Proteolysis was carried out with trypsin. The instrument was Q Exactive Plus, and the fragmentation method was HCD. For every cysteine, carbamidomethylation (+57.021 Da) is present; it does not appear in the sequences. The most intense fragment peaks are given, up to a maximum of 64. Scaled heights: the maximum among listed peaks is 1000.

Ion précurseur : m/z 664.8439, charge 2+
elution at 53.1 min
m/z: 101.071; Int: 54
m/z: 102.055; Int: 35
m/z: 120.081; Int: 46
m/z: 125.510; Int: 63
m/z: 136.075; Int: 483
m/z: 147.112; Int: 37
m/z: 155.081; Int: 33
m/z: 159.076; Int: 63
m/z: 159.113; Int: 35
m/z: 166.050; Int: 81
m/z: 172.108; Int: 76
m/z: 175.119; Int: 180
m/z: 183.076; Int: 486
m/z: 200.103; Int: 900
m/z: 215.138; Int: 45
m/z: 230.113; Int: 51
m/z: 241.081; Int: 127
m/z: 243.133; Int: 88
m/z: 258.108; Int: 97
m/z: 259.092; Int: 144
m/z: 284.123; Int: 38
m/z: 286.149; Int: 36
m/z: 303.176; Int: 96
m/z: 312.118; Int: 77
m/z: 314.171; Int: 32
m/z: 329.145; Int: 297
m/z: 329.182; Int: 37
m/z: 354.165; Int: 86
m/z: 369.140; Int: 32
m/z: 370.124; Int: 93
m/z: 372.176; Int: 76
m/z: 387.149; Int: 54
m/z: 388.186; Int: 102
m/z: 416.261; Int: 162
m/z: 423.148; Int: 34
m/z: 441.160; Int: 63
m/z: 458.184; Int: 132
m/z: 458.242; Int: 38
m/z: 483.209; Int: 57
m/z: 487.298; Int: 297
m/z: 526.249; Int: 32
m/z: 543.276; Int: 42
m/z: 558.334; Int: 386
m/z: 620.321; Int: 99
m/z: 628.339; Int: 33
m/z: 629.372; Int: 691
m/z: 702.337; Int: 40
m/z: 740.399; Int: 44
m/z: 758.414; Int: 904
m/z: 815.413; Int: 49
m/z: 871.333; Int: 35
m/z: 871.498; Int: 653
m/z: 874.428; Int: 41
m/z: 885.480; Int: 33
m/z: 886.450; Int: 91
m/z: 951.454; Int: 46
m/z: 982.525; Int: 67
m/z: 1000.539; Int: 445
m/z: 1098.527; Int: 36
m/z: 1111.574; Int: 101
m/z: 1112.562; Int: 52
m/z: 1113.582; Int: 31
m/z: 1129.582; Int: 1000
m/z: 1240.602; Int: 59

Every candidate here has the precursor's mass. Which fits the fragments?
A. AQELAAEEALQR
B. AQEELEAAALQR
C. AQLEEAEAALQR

Candidate B, AQEELEAAALQR. The b and y ions that match come to 8 for A, 13 for B and 8 for C.

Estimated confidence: almost certain, 99%
Explained peaks:
y1 +R	175.119
y2 +Q	303.176
y3 +L	416.261
y4 +A	487.298
y5 +A	558.334
y6 +A	629.372
y7 +E	758.414
y8 +L	871.498
y9 +E	1000.539
y10 +E	1129.582
b2 +AQ	200.103
b3 +E	329.145
b4 +E	458.184
y2-NH3	286.149
y7-H2O	740.399
y9-H2O	982.525
y10-H2O	1111.574
y10-NH3	1112.562
y11-H2O²⁺	620.321
b2-NH3	183.076
b3-NH3	312.118
b4-NH3	441.160
a2	172.108
EL-CO internal	215.138
QE-CO internal	230.113
EE-H2O internal	241.081
EL internal	243.133
QE internal	258.108
EE internal	259.092
LEA internal	314.171
EEL-H2O internal	354.165
QEE-H2O internal	369.140
EEL internal	372.176
QEE internal	387.149
immonium Q	101.071
immonium E	102.055